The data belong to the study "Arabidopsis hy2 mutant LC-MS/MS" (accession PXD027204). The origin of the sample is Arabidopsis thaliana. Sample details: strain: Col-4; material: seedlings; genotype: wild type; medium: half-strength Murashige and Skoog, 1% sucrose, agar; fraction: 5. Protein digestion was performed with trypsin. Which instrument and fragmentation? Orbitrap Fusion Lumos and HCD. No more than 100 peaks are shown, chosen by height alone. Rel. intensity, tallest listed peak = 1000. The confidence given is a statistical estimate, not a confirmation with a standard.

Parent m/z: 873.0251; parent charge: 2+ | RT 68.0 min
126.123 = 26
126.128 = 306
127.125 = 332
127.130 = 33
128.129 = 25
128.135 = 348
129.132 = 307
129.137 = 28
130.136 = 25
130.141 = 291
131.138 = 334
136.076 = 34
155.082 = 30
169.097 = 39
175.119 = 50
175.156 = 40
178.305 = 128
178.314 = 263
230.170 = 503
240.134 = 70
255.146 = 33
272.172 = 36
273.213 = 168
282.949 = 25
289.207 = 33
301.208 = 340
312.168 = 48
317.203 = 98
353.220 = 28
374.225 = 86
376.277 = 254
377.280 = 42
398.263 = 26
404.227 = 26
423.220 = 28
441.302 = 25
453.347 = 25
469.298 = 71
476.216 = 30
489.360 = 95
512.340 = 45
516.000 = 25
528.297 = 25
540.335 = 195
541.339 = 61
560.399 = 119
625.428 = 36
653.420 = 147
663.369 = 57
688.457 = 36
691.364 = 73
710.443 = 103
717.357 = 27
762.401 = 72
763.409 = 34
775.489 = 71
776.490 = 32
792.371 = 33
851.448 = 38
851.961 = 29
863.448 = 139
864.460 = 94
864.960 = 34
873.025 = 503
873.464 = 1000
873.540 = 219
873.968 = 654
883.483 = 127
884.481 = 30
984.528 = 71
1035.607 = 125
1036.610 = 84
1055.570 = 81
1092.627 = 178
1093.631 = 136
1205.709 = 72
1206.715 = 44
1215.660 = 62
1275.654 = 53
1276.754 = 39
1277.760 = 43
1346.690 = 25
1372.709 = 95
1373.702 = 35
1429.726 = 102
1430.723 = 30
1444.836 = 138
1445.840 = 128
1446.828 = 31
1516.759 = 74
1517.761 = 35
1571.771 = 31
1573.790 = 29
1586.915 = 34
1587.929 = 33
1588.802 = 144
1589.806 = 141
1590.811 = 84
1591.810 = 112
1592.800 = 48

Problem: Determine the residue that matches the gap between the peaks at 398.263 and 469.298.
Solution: The gap equals 71.035 and corresponds to alanine (A), which has a residue mass of 71.037.

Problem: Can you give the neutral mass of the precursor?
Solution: Computed: 1744.036 Da. Method: (m/z − 1.00728) × 2.

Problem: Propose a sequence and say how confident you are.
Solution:
#1 (+229.16)-APAALGPYSQAIK(+229.16), high

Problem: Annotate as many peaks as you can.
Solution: 126.123 is reporter ion | 126.128 is reporter ion | 127.125 is reporter ion | 127.130 is reporter ion | 128.129 is reporter ion | 128.135 is reporter ion | 129.132 is reporter ion | 129.137 is reporter ion | 130.136 is reporter ion | 130.141 is reporter ion | 131.138 is reporter ion | 136.076 is Y immonium | 230.170 is intact tag | 240.134 is internal PAA | 273.213 is a1 | 301.208 is b1 | 353.220 is internal PAAL | 376.277 is y1 | 377.280 is y1+i | 398.263 is b2 | 441.302 is a3 | 469.298 is b3 | 476.216 is internal PYSQ | 489.360 is y2 | 512.340 is a4 | 540.335 is b4 | 541.339 is b4+i | 560.399 is y3 | 625.428 is a5 | 653.420 is b5 | 688.457 is y4 | 710.443 is b6 | 775.489 is y5 | 776.490 is y5+i | 873.025 is precursor²⁺ | 1035.607 is y7 | 1036.610 is y7+i | 1092.627 is y8 | 1093.631 is y8+i | 1205.709 is y9 | 1206.715 is y9+i | 1276.754 is y10 | 1277.760 is y10+i | 1444.836 is y12 | 1445.840 is y12+i
Probably mixed in: (+229.16)-SGPGYATPLAAMAGPR (2+), giving 175.119 is y1 | 272.172 is y2 | 374.225 is b2 | 528.297 is b4 | 691.364 is b5 | 762.401 is b6 | 863.448 is b7 | 883.483 is y9 | 984.528 is y10 | 1055.570 is y11 | 1215.660 is b11 | 1275.654 is y13 | 1372.709 is y14 | 1429.726 is y15